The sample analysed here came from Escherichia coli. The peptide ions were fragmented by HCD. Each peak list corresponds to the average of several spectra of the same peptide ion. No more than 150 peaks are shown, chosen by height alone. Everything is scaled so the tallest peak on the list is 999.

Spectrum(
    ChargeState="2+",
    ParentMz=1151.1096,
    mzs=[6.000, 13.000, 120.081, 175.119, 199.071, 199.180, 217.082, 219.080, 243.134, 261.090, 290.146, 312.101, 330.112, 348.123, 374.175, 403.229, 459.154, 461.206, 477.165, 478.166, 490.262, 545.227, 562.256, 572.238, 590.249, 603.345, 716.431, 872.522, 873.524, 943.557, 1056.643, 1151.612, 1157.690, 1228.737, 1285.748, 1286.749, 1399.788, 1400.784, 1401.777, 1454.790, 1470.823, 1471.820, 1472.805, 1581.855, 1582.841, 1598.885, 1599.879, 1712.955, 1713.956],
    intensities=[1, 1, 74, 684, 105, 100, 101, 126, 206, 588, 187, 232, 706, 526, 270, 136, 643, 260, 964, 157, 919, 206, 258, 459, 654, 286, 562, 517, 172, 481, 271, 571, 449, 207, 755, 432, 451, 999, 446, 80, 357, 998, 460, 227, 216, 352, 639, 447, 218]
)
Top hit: ESMEIIQANGATLAGVLISLDR - 99%
Modified residues: none
Share of listed intensity explained: 75%
Source protein: Orotate phosphoribosyltransferase (pyrE, P0A7E3)
Order taken from the database: E1-S2, G15-V16
Ions assigned:
175.119: y1
199.071: b2-H2O
217.082: b2
219.080: int. SM
243.134: int. EI
261.090: int. ME
290.146: y2
330.112: b3-H2O
348.123: b3
374.175: int. MEI
403.229: y3
459.154: b4-H2O
461.206: int. SMEI
477.165: b4
478.166: b4 13C
490.262: y4
562.256: a5
572.238: b5-H2O
590.249: b5
603.345: y5
716.431: y6
872.522: y8
873.524: y8 13C
943.557: y9
1056.643: y10
1157.690: y11
1228.737: y12
1285.748: y13
1286.749: y13 13C
1399.788: y14
1470.823: y15
1581.855: y16-NH3
1582.841: y16-NH3 13C
1598.885: y16
1599.879: y16 13C